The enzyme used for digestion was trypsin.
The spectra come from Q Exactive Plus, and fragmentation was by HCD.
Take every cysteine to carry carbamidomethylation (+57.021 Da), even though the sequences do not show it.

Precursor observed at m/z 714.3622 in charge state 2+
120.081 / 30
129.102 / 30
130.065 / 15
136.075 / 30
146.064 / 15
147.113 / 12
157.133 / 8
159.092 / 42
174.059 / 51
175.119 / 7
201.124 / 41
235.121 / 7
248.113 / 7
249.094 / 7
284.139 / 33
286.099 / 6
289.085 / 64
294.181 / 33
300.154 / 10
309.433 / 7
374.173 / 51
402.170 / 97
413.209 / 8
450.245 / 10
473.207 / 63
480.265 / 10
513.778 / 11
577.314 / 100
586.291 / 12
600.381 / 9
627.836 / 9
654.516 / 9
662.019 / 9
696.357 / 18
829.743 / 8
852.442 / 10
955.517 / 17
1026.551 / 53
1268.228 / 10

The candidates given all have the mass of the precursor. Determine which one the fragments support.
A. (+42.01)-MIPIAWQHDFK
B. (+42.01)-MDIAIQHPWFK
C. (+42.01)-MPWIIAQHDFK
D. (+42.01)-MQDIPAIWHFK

Candidate B, (+42.01)-MDIAIQHPWFK.

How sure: near certain, 99%
Ion assignments: y1 at 147.11, y2 at 294.18, y3 at 480.27, y4 at 577.31, y7 at 955.52, y8 at 1026.55, y8^2 at 513.78, y10^2 at 627.84, b1 at 174.06, b2 at 289.09, b3 at 402.17, b4 at 473.21, b5 at 586.29, y1-H2O at 129.10, y6-NH3^2 at 413.21, a1 at 146.06, a3 at 374.17, int(HP) at 235.12, int(PW) at 284.14, int(DIA) at 300.15, int(AIQH) at 450.25, immonium F at 120.08, immonium W at 159.09